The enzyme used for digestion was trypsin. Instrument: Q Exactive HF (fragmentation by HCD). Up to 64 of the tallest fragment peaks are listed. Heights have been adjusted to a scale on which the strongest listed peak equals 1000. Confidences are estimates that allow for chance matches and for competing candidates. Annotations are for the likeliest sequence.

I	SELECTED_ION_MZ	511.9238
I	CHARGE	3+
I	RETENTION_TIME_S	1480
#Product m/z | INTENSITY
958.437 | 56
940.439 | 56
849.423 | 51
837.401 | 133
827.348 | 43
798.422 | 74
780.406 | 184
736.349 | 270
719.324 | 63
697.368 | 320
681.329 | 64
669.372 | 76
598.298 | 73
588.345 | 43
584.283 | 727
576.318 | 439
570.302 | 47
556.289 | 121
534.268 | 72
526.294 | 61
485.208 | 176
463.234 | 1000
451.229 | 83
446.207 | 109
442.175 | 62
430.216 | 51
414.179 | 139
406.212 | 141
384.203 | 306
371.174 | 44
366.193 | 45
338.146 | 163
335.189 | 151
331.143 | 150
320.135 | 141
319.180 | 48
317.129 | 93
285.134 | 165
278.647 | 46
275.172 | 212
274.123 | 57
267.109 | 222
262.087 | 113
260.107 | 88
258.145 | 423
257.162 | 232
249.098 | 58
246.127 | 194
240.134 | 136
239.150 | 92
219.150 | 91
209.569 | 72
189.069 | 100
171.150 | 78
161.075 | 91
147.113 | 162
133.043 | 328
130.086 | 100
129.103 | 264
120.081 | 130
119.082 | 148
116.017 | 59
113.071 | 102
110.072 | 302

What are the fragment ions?
110.07	immonium H
120.08	immonium F
129.10	y1-H2O
130.09	y1-NH3
133.04	immonium C(cam)
147.11	y1
161.08	internal GM-CO
189.07	internal GM
219.15	a2
246.13	internal C(cam)I-CO
249.10	internal HE-H2O
257.16	y2-H2O
258.15	y2-NH3
260.11	internal MQ
262.09	internal TC(cam)
267.11	internal HE
274.12	internal C(cam)I
275.17	y2
285.13	internal FH
317.13	internal GMQ
320.14	internal HEA-H2O
331.14	internal C(cam)IG
338.15	internal HEA
366.19	b3-H2O
384.20	b3
406.21	y3
414.18	internal FHE
430.22	internal IGMQ
446.21	y4-NH3
451.23	internal HEAI
463.23	y4
556.29	a5
576.32	y5
584.28	b5
669.37	a6
697.37	b6
719.32	y6-NH3
736.35	y6
780.41	b7-H2O
798.42	b7
837.40	y7
940.44	b8-H2O
958.44	b8

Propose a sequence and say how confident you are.
1) VFHEAITC(cam)IGMQK (prob. 99%)

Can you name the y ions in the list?
y1, y2, y3, y4, y5, y6 and y7.

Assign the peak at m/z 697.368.
The peak at m/z 697.368 comes from b6, that is, the first 6 residues (VFHEAI), charge 1+.

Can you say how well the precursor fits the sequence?
With a calculated m/z of 511.9233, the error comes to +1.1 ppm.

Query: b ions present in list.
b3, b5, b6, b7 and b8.